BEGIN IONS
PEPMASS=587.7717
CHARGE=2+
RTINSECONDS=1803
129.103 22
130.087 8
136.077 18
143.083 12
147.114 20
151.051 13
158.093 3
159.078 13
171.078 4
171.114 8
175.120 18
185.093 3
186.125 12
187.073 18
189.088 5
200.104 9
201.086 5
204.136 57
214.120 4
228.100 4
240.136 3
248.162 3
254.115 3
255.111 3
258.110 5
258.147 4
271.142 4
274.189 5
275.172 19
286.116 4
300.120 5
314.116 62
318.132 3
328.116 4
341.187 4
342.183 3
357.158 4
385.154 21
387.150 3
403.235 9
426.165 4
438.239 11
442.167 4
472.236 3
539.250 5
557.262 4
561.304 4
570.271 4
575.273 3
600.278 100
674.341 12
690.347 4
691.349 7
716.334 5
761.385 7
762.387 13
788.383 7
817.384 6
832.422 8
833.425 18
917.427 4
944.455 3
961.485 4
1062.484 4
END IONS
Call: DAAENPDDVTK - 0.90
PTMs: none
Theoretical neutral mass: 1173.5150 Da
Error: +11.8 ppm
Matched intensity: 17%
From protein: 60S ribosomal protein L13 (RpL13, Q5UAS6)
Observed mass: 1173.529 Da
Stretches of unproven order: D1-A2, P6-V9
Fragment matches: 129.103: y1-H2O | 130.087: y1-NH3 | 147.114: y1 | 159.078: a2 | 187.073: b2 | 248.162: y2 | 258.110: b3 | 387.150: b4 | 674.341: y6 | 788.383: y7 | 917.427: y8
Probable co-eluting peptide: AAAQAAESAEVR (2+, m/z 587.30): 143.083: b2 | 175.120: y1 | 214.120: b3 | 274.189: y2 | 403.235: y3 | 561.304: y5 | 690.347: y6 | 761.385: y7 | 832.422: y8

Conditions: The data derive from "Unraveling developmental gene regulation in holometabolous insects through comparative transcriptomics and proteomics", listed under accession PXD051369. Biological source: Bombyx mori. Recorded for this sample: material: whole animal; time: egg, freshly laid (white); stage: egg. Protease for the digest: trypsin. Data were collected with HCD fragmentation on Orbitrap Exploris 480.